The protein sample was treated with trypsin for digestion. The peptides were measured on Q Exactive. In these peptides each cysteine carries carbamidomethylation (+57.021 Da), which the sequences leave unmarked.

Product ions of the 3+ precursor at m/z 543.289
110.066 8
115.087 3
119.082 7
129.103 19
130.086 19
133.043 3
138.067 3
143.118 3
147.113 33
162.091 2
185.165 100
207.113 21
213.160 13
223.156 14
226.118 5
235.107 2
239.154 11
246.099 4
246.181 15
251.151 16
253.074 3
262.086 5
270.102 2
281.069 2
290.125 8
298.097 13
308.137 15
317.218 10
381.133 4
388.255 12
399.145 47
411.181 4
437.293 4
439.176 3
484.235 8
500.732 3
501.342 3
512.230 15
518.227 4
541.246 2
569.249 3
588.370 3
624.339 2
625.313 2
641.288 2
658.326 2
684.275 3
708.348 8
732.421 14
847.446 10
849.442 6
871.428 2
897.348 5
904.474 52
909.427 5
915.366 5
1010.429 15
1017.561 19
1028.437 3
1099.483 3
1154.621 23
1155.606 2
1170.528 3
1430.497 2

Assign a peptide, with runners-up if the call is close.
VITCHLGN[+0.9840]GSSLAAVK
Confidence: confident, 99%
Competing matches: none

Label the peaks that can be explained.
129.10 is y1-H2O, 130.09 is y1-NH3, 133.04 is Imm-C(cam), 147.11 is y1, 185.17 is a2, 213.16 is b2, 223.16 is internal HL-CO, 246.18 is y2, 251.15 is internal HL, 262.09 is internal TC, 270.10 is internal CH-CO, 298.10 is internal CH, 317.22 is y3, 381.13 is internal TCH-H2O, 388.26 is y4, 399.15 is internal TCH, 411.18 is internal CHL, 501.34 is y5, 512.23 is b10-NH3++, 588.37 is y6, 708.35 is y14++, 732.42 is y8, 847.45 is y9, 904.47 is y10, 1017.56 is y11, 1154.62 is y12

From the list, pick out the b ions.
b2.

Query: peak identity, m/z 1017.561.
The peak at m/z 1017.561 is y11: the last 11 residues (LGNGSSLAAVK), charge 1+.